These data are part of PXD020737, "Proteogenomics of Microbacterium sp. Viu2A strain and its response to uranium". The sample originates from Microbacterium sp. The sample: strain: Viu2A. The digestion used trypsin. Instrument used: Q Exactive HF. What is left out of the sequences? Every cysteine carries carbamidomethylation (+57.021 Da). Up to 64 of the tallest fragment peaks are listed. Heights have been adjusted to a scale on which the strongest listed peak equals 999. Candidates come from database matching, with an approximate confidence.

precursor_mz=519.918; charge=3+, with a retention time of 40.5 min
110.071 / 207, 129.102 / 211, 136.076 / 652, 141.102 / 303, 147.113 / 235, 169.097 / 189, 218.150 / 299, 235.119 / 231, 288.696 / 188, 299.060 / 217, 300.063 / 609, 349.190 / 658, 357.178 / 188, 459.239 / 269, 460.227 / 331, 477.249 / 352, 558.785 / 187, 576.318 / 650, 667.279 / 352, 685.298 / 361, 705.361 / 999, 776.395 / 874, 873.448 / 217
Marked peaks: 110.071: immonium H, 129.102: y1-H2O, 136.076: immonium Y, 141.102: internal PA-CO, 147.113: y1, 169.097: internal PA, 218.150: y2, 235.119: internal PH, 349.190: y3, 357.178: internal EVQ, 459.239: y4-H2O, 460.227: y4-NH3, 477.249: y4, 576.318: y5, 667.279: b6-H2O, 685.298: b6, 705.361: y6, 776.395: y7, 873.448: y8
Rank 1: GPHYETPAEVQMAK (prob. 99%)
PTMs: none | Formula: C68H104N18O22S | Backbone bonds with an ion: 8 of 13 | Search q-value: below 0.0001 | Precursor neutral mass: 1556.732 Da | Order not fixed by the main ion series: G1-T6